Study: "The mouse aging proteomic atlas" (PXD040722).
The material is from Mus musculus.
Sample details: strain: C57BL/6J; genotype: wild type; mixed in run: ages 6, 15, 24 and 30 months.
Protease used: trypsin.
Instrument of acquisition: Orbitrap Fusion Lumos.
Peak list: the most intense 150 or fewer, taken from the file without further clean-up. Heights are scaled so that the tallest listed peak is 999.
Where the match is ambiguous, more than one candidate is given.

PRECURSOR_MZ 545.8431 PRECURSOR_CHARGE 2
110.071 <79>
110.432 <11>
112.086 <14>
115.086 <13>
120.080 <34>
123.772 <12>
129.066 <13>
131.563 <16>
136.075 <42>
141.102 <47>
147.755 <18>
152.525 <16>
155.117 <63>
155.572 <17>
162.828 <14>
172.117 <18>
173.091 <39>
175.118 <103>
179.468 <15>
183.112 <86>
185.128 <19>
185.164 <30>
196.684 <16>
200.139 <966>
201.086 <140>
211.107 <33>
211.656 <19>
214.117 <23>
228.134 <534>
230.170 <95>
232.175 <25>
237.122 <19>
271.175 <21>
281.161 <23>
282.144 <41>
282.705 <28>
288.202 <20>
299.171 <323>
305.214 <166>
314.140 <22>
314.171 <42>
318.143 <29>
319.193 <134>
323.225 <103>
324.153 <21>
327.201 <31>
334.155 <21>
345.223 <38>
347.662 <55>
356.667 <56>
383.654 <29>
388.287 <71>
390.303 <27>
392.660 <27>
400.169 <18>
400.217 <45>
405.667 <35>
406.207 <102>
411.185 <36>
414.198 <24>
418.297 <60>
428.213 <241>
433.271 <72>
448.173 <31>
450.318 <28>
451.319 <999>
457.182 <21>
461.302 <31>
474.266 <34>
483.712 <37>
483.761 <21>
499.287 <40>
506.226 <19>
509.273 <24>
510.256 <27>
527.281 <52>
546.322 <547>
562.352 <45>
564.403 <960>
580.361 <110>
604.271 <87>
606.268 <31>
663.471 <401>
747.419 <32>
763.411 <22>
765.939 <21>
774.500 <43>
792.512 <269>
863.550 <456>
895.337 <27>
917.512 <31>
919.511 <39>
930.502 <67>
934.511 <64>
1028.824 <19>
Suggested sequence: NIAEVIK[+304.2071]
Conf.: confident, 98%
Close rivals: none
Mods: a TMTpro tag on K7 | Formula: C43[13C]7H88N10[15N]2O14 | Matched intensity: 65% | Protein: Leiomodin-2 (Lmod2, Q3UHZ5) | Protein positions: 461-467 | Neutral mass: 1089.672 Da | Residues whose order the peaks leave open: N1-I2
Peak labels:
* 173.091 = internal AE-CO
* 185.128 = internal IA
* 200.139 = a2
* 201.086 = internal AE
* 211.107 = b2-NH3
* 228.134 = b2
* 271.175 = a3
* 281.161 = b3-H2O
* 282.144 = b3-NH3
* 299.171 = b3
* 305.214 = whole tag
* 314.171 = internal IAE
* 400.217 = a4
* 411.185 = b4-NH3
* 428.213 = b4
* 451.319 = y1
* 499.287 = a5
* 509.273 = b5-H2O
* 510.256 = b5-NH3
* 527.281 = b5
* 564.403 = y2
* 663.471 = y3
* 774.500 = y4-H2O
* 792.512 = y4
* 863.550 = y5